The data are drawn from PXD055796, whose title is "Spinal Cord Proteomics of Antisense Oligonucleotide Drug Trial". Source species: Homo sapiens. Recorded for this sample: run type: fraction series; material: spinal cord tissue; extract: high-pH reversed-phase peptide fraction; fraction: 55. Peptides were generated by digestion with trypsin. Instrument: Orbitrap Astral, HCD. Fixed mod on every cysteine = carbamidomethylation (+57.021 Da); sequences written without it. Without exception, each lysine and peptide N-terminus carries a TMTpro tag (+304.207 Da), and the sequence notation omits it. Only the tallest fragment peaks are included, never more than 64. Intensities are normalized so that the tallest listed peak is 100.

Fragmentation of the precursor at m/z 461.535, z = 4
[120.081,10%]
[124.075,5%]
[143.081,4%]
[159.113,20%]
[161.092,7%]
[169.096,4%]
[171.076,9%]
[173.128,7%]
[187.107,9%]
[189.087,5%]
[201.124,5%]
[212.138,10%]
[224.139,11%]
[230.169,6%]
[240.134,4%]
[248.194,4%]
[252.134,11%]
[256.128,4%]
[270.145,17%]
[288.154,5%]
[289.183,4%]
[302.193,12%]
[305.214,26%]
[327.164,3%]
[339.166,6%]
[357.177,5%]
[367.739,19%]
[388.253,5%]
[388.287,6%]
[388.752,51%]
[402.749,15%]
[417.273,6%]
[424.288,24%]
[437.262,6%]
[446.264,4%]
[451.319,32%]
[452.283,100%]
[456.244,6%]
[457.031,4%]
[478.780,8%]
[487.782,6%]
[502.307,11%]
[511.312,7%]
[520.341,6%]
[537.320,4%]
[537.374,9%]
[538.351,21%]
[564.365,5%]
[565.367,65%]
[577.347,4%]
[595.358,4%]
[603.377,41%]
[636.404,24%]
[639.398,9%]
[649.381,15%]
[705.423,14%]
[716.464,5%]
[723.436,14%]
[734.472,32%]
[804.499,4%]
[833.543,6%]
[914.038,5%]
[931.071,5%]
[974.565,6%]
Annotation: -
Best match: not identified